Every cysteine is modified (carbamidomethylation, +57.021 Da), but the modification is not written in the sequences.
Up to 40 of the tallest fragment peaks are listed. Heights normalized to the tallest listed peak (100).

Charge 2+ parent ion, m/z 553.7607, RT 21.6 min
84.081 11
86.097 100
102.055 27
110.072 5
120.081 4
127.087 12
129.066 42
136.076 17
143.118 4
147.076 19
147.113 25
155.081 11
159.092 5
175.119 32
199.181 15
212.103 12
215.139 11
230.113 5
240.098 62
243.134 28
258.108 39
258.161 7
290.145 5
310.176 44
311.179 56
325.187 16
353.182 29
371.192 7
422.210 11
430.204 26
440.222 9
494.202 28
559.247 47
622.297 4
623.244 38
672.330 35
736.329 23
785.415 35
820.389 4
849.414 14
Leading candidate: EQLIEGM[Oxidation]DR [99%]
Elemental formula: C44H75N13O18S; Theoretical neutral mass: 1105.5074 Da; Error: -0.5 ppm; From protein: EMILIN-2 (EMILIN2, A0A8C0RW19); Organism: Canis lupus; Order not shown by the fragments: E1-Q2, G6-M7
Peaks accounted for: 86.097 = imm(L/I), 240.098 = b2-H2O+, 559.247 = y5-CH4SO+, 258.108 = b2+, 623.244 = y5+, 785.415 = y7-CH4SO+, 672.330 = y6-CH4SO+, 175.119 = y1+, 353.182 = b3-H2O+, 494.202 = y4+, 243.134 = int IE, 102.055 = a1+, 430.204 = y4-CH4SO+, 736.329 = y6+, 849.414 = y7+, 215.139 = int IE-CO, 371.192 = b3+, 230.113 = a2+, 290.145 = y2+

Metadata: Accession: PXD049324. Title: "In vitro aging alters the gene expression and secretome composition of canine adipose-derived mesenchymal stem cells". Species of origin: Canis lupus familiaris. Recorded for this sample: strain: adipose-derived mesenchymal stem cells; material: secretome (conditioned culture medium); health: healthy donor; medium: serum-free DMEM low glucose, 48 h; extract: TCA/deoxycholate protein precipitation, trypsin digest. Digestion was done with trypsin. Analysis was carried out on Q Exactive Plus.